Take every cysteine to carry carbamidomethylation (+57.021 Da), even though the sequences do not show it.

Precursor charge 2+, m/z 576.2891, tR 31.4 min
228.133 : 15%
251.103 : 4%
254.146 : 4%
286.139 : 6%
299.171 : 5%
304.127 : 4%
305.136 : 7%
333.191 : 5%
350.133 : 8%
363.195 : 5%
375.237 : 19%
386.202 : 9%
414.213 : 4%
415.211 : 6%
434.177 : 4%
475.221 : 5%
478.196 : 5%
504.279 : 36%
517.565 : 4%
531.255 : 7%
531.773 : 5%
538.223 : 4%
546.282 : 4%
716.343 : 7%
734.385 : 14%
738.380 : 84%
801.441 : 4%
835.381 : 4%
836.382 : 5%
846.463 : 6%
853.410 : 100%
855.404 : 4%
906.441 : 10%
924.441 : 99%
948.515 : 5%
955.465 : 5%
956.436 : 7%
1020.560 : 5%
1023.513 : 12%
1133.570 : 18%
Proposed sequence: AGVADYAESLR
P(correct): 99%
Competing matches: none found
Modified residues: none
Chemical formula: C49H78N14O18
Calculated monoisotopic mass: 1150.5619 Da
Error: +1.6 ppm
Backbone bonds with an ion: 6 of 10
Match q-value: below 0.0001
From protein: IclR family HTH transcriptional regulator (CCNA_01888, A0A0H3C8F4)
Organism: Caulobacter vibrioides
Annotated peaks: 228.133 is b3+, 286.139 is internal VAD, 299.171 is b4+, 350.133 is internal ADY, 375.237 is y3+, 504.279 is y4+, 531.773 is y10-H2O++, 738.380 is y6+, 835.381 is y7-H2O+, 836.382 is y7-NH3+, 853.410 is y7+, 906.441 is y8-H2O+, 924.441 is y8+, 1023.513 is y9+

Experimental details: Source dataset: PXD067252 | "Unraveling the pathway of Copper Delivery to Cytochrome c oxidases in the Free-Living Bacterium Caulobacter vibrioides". The sample was prepared from Caulobacter vibrioides NA1000. Conditions of this sample: strain: NA1000; material: whole cells. enzyme=trypsin. For these measurements the instrument was timsTOF Pro.